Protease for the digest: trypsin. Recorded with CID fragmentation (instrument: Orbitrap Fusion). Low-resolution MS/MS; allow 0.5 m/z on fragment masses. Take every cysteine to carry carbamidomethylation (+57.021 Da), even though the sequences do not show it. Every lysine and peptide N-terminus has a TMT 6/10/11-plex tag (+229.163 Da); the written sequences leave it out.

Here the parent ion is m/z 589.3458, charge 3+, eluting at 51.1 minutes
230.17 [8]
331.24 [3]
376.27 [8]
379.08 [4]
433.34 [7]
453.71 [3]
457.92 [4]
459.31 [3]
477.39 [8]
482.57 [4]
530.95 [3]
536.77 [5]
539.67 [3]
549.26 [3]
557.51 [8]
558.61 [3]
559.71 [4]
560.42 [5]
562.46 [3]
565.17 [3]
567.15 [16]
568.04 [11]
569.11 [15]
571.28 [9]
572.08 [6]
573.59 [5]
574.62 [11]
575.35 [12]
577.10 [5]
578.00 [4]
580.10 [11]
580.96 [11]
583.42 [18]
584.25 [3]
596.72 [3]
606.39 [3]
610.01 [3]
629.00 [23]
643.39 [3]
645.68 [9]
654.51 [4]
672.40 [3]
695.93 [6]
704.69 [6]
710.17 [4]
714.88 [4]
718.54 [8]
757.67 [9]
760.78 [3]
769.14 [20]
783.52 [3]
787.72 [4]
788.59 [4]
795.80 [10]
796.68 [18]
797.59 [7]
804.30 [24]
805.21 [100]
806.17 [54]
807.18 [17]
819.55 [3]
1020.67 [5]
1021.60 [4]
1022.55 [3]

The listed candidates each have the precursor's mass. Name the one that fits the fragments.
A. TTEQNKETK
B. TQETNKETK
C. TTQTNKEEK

B
Looking at matched b and y ions, we get 10 for A, 12 for B and 6 for C.

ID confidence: very strong, 99%
Annotated peaks:
583.42,prec-H2O^3
571.28,b3-NH3
645.68,b7^2 or y7-H2O^2
718.54,y8^2
230.17,b2^2 or y2-H2O^2
376.27,y1
477.39,y2
695.93,b8^2
560.42,a3
654.51,y7^2
606.39,y3
331.24,b1